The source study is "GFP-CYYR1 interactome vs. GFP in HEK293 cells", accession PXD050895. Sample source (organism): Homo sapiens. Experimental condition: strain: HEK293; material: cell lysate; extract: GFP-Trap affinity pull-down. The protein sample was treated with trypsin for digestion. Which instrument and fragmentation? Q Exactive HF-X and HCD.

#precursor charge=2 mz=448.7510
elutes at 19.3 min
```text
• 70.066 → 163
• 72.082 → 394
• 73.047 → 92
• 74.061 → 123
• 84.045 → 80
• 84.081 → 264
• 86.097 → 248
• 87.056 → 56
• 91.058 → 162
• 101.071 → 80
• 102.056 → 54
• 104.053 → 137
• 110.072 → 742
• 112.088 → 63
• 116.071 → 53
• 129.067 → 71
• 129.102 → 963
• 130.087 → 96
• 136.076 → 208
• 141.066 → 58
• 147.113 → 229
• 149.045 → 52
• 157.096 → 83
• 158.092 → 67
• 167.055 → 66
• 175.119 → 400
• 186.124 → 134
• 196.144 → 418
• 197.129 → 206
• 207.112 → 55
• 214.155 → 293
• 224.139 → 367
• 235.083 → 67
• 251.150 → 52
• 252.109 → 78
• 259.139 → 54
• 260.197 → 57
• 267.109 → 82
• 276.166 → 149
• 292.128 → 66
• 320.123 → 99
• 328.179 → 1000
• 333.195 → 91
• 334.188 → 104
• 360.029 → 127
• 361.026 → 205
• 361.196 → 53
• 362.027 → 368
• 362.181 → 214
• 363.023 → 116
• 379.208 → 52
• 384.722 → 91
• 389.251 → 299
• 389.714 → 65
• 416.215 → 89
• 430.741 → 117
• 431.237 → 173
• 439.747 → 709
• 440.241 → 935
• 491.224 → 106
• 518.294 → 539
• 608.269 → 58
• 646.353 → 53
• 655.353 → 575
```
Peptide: QLHEITR
Certainty: 99%
Modifications: none | Calculated monoisotopic mass: 895.4876 Da | Precursor error: -0.1 ppm | Share of listed intensity explained: 56% | Backbone bonds with an ion: 6 of 6 | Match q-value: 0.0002 | From protein: Ubiquitin carboxyl-terminal hydrolase 24 (USP24, Q9UPU5) | Location: 638-644 | Neutral mass: 895.487 Da | Order taken from the database: none
Interpreted peaks: [(74.061, "T immonium"), (84.045, "E-H2O immonium"), (86.097, "L/I immonium"), (101.071, "a1"), (102.056, "E immonium"), (110.072, "H immonium"), (112.088, "R-NH3 immonium"), (158.092, "y1-NH3"), (175.119, "y1"), (214.155, "a2"), (224.139, "b2-H2O"), (251.150, "internal LH"), (259.139, "y2-NH3"), (267.109, "internal HE"), (276.166, "y2"), (328.179, "y5²⁺"), (361.196, "b3-H2O"), (362.181, "b3-NH3"), (379.208, "b3"), (384.722, "y6²⁺"), (389.251, "y3"), (439.747, "p-H2O²⁺"), (440.241, "p-NH3²⁺"), (491.224, "b4-NH3"), (518.294, "y4"), (655.353, "y5")]